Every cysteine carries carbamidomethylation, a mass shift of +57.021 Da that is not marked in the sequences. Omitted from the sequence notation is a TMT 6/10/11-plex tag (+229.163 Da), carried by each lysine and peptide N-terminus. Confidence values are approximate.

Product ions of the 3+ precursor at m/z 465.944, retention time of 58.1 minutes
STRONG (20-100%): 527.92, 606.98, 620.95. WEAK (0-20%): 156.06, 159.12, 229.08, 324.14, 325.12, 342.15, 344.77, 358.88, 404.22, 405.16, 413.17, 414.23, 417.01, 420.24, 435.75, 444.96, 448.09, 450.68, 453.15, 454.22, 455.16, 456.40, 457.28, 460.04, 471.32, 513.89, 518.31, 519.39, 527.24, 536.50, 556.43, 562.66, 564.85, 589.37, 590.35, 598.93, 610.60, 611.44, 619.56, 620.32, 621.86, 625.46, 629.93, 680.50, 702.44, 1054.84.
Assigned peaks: y(1) +H at 156.06, y(2) +W at 342.15, y(3) +L at 455.16, b(4)(2+) at 435.75, b(5)(2+) +A at 471.32, b(6)(2+) +L at 527.92, b(7)(2+) +W at 620.95, y(2)-18 at 324.14, precursor-18(3+) at 460.04, imm(W) at 159.12
Suggested sequence: EKPGALWH, secure, 99%
PTMs: only the fixed ones
Elemental formula: C60[13C]8H104N14[15N]2O15
Share of listed intensity explained: 62%
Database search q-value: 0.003
Residues whose order the peaks leave open: E1-G4

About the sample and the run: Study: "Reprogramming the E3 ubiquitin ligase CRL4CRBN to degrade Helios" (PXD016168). Sample source (organism): Homo sapiens. Conditions of this sample: run type: fraction series; strain: Jurkat; material: cells; health: T-cell acute lymphoblastic leukemia cell line; time: 4 hours; tmt channels: vehicle (DMSO) x3, ALV1 1 µM, ALV2 1 µM; fraction: 19. enzyme=trypsin. Precursors were fragmented using CID; instrument: Orbitrap Fusion Lumos. Expect fragment mass errors of up to 0.5 m/z.